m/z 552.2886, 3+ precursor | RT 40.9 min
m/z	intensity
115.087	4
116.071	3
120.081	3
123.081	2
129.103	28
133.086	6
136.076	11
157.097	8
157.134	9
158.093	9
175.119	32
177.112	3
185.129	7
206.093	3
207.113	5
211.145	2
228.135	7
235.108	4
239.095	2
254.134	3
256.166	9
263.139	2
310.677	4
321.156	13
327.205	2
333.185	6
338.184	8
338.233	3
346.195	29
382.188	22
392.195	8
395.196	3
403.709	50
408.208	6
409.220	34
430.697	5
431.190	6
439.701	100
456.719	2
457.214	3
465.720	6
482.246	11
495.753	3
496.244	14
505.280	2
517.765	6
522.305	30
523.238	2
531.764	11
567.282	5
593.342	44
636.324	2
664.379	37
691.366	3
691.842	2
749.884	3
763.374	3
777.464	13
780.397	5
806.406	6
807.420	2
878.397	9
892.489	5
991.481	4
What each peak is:
ion	m/z
y1+	175.119
y2+	338.184
y3+	409.220
y4+	522.305
y5+	593.342
y6+	664.379
y7+	777.464
y8+	892.489
y9++	523.238
y11++	636.324
y13++	749.884
b2+	157.097
b3+	256.166
b7+	763.374
b8+	878.397
b9+	991.481
y1-NH3+	158.093
y2-NH3+	321.156
y3-NH3+	392.195
y4-NH3+	505.280
y12-NH3++	691.842
a2+	129.103
internal LA-CO	157.134
internal LA	185.129
internal AY-CO	207.113
internal VQ	228.135
internal AY	235.108
internal VVQ	327.205
imm Y	136.076
Candidate: GVVQILDDLAALAYR plus a calcium ion in place of two protons (+37.947 Da), site not determined
Probability: 0.90
Source protein: Viral histone-like protein (hupB, A0A0K2GIF8)
Organism: Nitrospira moscoviensis

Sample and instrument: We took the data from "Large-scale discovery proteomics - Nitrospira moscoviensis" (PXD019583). The sample material stems from Nitrospira moscoviensis. Sample details: strain: M-1; genome: NZ_CP011801.1; material: cells; medium: NOB mineral salts medium with nitrite; setting: membrane bioreactor, steady state; extract: membrane protein fraction (DDM solubilised). Enzymatic digestion was performed using trypsin. Instrument used: Q Exactive.